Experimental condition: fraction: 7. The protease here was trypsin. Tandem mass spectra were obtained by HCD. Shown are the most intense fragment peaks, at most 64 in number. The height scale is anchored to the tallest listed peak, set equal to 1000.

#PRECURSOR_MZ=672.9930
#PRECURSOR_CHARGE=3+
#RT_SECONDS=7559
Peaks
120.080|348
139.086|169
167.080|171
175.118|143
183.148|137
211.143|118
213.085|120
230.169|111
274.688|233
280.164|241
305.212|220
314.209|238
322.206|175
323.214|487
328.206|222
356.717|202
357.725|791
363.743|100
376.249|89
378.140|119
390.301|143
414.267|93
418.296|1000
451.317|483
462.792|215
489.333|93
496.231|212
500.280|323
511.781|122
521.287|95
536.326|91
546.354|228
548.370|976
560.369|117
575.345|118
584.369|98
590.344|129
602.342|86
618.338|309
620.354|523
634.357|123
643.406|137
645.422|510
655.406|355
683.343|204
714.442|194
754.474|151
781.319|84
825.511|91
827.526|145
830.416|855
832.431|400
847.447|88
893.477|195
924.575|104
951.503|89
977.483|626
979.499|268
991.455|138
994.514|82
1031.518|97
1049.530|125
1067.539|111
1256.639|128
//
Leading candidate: unknown
Precursor neutral mass: 2015.957 Da